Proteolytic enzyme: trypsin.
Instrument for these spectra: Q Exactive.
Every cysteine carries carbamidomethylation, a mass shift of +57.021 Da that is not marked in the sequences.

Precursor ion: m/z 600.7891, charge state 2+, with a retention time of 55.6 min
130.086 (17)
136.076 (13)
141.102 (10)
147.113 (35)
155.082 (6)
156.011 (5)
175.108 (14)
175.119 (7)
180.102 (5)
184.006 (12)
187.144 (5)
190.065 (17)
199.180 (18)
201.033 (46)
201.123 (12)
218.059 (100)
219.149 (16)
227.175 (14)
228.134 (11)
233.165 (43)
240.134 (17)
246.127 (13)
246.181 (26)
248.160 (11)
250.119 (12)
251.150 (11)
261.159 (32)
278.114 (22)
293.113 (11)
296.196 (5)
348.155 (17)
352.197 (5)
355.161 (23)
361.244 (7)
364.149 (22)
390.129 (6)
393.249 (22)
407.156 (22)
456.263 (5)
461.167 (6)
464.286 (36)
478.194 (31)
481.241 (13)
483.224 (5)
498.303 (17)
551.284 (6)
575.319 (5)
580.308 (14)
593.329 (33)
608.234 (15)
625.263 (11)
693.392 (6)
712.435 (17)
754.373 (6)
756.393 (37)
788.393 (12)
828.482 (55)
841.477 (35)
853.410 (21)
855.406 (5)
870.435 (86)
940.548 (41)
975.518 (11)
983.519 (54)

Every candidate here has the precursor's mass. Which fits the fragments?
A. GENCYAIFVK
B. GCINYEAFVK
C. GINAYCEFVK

Answer B: GCINYEAFVK.

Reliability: 99%
Fragment assignments:
ion	m/z
y1-NH3	130.086
Imm-Y	136.076
y1	147.113
a2	190.065
b2	218.059
y2	246.181
internal EAF	348.155
internal YEA	364.149
y3	393.249
internal NYE	407.156
y4	464.286
internal NYEA	478.194
y5-H2O	575.319
y5	593.329
y6	756.393
y7-NH3	853.410
y7	870.435
y8	983.519